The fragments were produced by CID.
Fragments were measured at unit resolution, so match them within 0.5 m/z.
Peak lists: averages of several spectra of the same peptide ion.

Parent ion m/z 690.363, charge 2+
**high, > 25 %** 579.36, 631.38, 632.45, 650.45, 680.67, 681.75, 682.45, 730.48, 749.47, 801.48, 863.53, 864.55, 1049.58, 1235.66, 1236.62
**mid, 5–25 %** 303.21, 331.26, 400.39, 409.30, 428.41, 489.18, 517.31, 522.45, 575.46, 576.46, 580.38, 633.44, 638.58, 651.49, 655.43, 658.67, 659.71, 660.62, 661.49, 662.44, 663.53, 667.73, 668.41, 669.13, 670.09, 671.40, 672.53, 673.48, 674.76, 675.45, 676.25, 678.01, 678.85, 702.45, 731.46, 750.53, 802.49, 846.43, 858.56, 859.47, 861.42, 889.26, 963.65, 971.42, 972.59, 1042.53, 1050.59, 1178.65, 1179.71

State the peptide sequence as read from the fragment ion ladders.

Precursor m/z = 690.363, charge = 2+, neutral mass = 1378.711 Da.

The y-ion series, read from the C-terminus, with a start of 19.018 (water plus a proton):
y? 409.30: +390.28 = a stretch of undetermined residues
y? 522.45: +113.15 = L/I
y? 579.36: +56.91 = G
y? 650.45: +71.09 = A
y? 749.47: +99.02 = V
y? 863.53: +114.06 = N
y? 1049.58: +186.05 = W
y? 1178.65: +129.07 = E
From: last y ion; to: whole peptide (MH+); difference: 201.07 = G with the terminal +144.10

The b series is read from the N-terminus and starts from a proton (1.007):
b? 331.26: +330.25 = a gap, perhaps W, or A + D, or E + G, or S + V, after taking off the terminal +144.10
b? 517.31: +186.05 = W
b? 631.38: +114.07 = N
b? 730.48: +99.10 = V
b? 801.48: +71.00 = A
b? 858.56: +57.08 = G
b? 971.42: +112.86 = L/I
b? 1042.53: +71.11 = A
The gap from the last b ion to the whole peptide (MH+, less water) is 319.18, which corresponds to a gap, perhaps R + Y

Result: (itraq4)-GEWNVAGLA{319.18}, incomplete where a mass is shown. L stands for leucine or isoleucine, which have the same mass.

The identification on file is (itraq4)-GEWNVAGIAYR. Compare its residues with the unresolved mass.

- YR: calculated 319.164, observed 319.18
Peptide mass: 1378.712 Da (calculated).

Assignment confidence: 0.99
Labelled peaks: a2 303.21; b2 331.26; y3 409.30; b3 517.31; y4 522.45; y5 579.36; y5 13C 580.38; b4 631.38; b4 13C 632.45; y6 650.45; y6 13C 651.49; p-18^2 681.75; a5 702.45; b5 730.48; b5 13C 731.46; y7 749.47; y7 13C 750.53; b6 801.48; b6 13C 802.49; y8-17 846.43; b7 858.56; b7 13C 859.47; y8 863.53; y8 13C 864.55; b8 971.42; b8 13C 972.59; b9 1042.53; y9 1049.58; y9 13C 1050.59; y10 1178.65; y10 13C 1179.71